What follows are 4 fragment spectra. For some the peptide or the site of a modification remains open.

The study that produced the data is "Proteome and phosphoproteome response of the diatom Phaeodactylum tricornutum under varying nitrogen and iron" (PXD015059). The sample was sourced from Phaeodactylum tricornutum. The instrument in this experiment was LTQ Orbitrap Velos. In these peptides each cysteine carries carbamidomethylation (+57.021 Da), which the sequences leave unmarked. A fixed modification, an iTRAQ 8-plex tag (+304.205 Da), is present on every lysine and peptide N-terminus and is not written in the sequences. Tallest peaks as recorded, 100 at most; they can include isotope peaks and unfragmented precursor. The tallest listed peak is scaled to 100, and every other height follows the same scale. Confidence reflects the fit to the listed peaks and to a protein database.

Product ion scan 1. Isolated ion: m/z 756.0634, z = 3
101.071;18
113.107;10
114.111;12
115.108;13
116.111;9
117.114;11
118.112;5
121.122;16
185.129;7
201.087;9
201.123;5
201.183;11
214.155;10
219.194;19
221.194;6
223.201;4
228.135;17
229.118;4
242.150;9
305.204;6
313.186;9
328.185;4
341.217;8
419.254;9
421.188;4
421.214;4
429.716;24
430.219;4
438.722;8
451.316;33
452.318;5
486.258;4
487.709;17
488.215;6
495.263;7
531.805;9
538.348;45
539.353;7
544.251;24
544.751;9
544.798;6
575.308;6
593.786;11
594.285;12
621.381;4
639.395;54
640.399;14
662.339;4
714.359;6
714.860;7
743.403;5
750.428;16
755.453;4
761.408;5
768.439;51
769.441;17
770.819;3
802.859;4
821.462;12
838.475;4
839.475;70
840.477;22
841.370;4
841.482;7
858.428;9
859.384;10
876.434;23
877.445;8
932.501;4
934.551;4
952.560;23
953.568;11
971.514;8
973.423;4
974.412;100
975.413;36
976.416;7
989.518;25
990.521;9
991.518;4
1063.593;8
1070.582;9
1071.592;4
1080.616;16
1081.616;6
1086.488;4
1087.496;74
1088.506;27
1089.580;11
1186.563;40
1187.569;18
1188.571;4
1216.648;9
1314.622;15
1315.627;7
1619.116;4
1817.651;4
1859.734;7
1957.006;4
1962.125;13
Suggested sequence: NSS[+79.9663]SVDLVQLAETSK (55%); alternatively NS[+79.9663]SSVDLVQLAETSK (35%); alternatively NSSS[+79.9663]VDLVQLAETSK (10%)
The fragments leave the site open.
Labelled peaks (best match):
451.316	y1
538.348	y2
639.395	y3
768.439	y4
839.475	y5
952.560	y6
1080.616	y7
419.254	b1
859.384	b5
974.412	b6
1087.496	b7
1186.563	b8
1314.622	b9
621.381	y3-H2O
750.428	y4-H2O
821.462	y5-H2O
934.551	y6-H2O
1063.593	y7-NH3
531.805	y7-H2O++
575.308	b3-H3PO4
662.339	b4-H3PO4
761.408	b5-H3PO4
841.370	b5-H2O
876.434	b6-H3PO4
989.518	b7-H3PO4
1216.648	b9-H3PO4
185.129	int LA
201.087	int AE
201.123	int DL-CO
214.155	int QL-CO
228.135	int VQ
229.118	int DL
242.150	int QL
313.186	int QLA
328.185	int VDL
341.217	int LVQ
101.071	imm(Q)
113.107	reporter
114.111	reporter
115.108	reporter
116.111	reporter
117.114	reporter
118.112	reporter
121.122	reporter
452.318	y1 13C
539.353	y2 13C
640.399	y3 13C
769.441	y4 13C
840.477	y5 13C
841.482	y5 13C2
877.445	b6-H3PO4 13C
953.568	y6 13C
975.413	b6 13C
976.416	b6 13C2
990.521	b7-H3PO4 13C
991.518	b7-H3PO4 13C2
1081.616	y7 13C
1088.506	b7 13C
1187.569	b8 13C
1188.571	b8 13C2
1315.627	b9 13C

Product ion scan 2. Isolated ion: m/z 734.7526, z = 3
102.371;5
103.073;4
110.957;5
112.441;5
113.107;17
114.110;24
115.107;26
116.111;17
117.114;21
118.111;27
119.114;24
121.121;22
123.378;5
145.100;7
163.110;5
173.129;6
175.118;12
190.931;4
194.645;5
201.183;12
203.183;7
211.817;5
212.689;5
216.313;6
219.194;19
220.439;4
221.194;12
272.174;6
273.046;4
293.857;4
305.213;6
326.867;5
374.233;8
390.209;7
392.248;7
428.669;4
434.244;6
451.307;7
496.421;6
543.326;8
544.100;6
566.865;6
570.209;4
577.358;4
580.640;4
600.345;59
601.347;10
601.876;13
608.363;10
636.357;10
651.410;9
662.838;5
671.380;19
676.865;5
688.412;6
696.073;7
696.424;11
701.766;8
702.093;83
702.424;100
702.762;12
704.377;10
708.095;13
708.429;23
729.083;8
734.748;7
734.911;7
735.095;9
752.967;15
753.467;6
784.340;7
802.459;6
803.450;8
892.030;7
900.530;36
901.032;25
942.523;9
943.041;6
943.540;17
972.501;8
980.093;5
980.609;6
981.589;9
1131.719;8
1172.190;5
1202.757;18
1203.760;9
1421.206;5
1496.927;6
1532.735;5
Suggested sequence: no reliable match

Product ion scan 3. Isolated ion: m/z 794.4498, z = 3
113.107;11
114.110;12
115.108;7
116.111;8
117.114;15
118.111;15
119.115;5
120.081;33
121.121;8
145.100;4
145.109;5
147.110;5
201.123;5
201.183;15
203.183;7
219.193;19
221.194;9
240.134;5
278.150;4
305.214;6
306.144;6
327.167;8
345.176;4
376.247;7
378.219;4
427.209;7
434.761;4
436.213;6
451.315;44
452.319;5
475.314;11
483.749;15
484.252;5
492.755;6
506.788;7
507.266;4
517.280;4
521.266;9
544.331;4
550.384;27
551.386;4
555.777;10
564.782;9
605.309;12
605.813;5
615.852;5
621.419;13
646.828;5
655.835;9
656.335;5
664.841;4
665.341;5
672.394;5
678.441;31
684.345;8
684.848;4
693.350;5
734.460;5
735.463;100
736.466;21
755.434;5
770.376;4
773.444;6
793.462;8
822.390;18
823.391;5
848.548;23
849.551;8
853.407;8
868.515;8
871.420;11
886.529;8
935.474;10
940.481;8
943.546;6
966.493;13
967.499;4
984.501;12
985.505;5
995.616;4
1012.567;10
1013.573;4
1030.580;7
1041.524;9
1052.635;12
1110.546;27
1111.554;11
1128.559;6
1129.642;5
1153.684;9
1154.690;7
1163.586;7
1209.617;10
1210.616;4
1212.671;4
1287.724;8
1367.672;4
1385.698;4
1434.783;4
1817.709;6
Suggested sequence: AVS[+79.9663]QTIGSVTGFLGGAVK picked at isotope +1 (99%)
Cleavages seen: 16 of 17
Labelled peaks:
451.315	y1
550.384	y2
621.419	y3
678.441	y4
735.463	y5
848.548	y6
995.616	y7
1052.635	y8
1153.684	y9
376.247	b1
475.314	b2
770.376	b4
871.420	b5
984.501	b6
1041.524	b7
1128.559	b8
1385.698	b11
544.331	b3-H3PO4
672.394	b4-H3PO4
773.444	b5-H3PO4
853.407	b5-H2O
886.529	b6-H3PO4
966.493	b6-H2O
943.546	b7-H3PO4
1030.580	b8-H3PO4
1110.546	b8-H2O
1129.642	b9-H3PO4
1209.617	b9-H2O
1287.724	b11-H3PO4
1367.672	b11-H2O
1434.783	b12-H3PO4
201.123	int VT
306.144	int TGF
345.176	int GSVT
305.214	intact tag
113.107	reporter
114.110	reporter
115.108	reporter
116.111	reporter
117.114	reporter
118.111	reporter
119.115	reporter
121.121	reporter
452.319	y1 13C
551.386	y2 13C
736.466	y5 13C
849.551	y6 13C
967.499	b6-H2O 13C
985.505	b6 13C
1111.554	b8-H2O 13C
1154.690	y9 13C
1210.616	b9-H2O 13C

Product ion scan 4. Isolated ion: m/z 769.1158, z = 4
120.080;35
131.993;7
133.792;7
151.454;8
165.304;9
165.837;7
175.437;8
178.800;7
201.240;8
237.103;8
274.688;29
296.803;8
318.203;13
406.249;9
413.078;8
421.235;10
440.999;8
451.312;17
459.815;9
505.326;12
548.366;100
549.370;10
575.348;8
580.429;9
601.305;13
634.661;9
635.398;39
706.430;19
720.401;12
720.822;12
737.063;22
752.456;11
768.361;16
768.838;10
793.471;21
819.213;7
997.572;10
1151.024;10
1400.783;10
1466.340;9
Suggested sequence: not identified